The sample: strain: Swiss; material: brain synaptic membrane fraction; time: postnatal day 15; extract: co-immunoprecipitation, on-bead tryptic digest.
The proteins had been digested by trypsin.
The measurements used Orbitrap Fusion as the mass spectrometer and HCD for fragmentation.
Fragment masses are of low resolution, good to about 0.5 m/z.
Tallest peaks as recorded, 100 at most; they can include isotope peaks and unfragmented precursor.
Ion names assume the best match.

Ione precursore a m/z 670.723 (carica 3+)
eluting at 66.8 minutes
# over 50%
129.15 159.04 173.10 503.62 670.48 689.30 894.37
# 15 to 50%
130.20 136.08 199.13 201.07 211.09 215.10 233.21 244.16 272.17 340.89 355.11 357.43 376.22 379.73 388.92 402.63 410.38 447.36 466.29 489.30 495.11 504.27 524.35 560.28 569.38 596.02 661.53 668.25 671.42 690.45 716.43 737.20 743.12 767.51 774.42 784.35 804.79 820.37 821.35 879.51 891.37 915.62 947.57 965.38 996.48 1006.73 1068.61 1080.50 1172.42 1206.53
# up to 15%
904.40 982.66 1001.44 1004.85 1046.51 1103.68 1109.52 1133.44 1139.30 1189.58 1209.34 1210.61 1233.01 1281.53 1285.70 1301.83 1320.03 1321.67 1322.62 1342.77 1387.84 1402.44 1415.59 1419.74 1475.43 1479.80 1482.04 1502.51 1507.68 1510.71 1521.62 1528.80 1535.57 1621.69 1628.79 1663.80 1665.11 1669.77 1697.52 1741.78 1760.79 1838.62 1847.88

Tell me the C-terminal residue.
Residue: arginine (R).

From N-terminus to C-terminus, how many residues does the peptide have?
18 residues in total.

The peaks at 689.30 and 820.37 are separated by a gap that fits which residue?
The spacing of 131.07 matches methionine (M), whose residue mass is 131.04.

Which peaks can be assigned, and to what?
y4 at 489.30, y6 at 689.30, y7 at 820.37, y8 at 891.37, y11 at 1206.53, y15 at 1628.79, b4 at 495.11, b7++ at 402.63, b9 at 1006.73, b9++ at 503.62, b11++ at 596.02, b12 at 1321.67, b12++ at 661.53, b14 at 1521.62, y11-NH3 at 1189.58, a1 at 129.15, y10++ or b10++ at 560.28, y6 isotope at 690.45, y7 isotope at 821.35

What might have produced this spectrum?
RKPIPLVSDLAMSLVQSR
Match probability: 99%

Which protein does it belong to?
Protein unc-13 homolog A (Unc13a, Q4KUS2), residues 506 to 523.

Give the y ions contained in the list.
y4, y6, y7, y8, y11 and y15.